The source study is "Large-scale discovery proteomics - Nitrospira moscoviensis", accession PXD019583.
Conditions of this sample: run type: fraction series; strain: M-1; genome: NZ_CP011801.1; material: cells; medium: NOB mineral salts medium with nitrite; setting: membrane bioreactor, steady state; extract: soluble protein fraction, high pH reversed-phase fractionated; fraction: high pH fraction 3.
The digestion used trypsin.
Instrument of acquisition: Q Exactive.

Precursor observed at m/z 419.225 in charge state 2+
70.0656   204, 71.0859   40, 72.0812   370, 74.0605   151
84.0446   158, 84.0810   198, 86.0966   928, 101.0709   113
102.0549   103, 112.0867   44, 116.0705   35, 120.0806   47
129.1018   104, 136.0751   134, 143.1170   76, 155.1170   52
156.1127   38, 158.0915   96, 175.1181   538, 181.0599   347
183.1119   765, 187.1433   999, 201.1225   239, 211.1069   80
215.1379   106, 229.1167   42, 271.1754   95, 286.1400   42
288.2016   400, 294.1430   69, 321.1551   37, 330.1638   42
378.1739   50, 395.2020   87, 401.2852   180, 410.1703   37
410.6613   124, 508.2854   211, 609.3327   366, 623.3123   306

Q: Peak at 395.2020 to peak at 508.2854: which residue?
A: The gap is 113.0834, which matches leucine or isoleucine (L/I), residue mass 113.0841.

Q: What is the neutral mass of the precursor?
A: 836.435 Da, found by subtracting 1.00728 from the m/z and multiplying the difference by 2.

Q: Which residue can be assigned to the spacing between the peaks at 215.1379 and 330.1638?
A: The gap is 115.0259, which matches aspartate (D), residue mass 115.0269.

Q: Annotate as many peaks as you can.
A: y1 175.12, y3 395.20, y4 508.29, y5 623.31, b2 215.14, b3 330.16, y1-NH3 158.09, y2-NH3 321.16, y3-NH3 378.17, a1 74.06, a2 187.14, internal-LD-CO 201.12, internal-LD 229.12, internal-DLG 286.14, imm L/I 86.10, imm R-NH3 112.09, imm Y 136.08

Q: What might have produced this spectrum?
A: TLDLGYR [probable]

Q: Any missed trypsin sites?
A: No site was missed.

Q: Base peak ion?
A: The ion at m/z 187.1433 is a2, corresponding to the first 2 residues (TL), charge 1+, minus CO.

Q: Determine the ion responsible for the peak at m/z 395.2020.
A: m/z: 395.2020 | Ion: y3 | Description: the last 3 residues (GYR), charge 1+

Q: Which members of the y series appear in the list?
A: y1, y3, y4 and y5.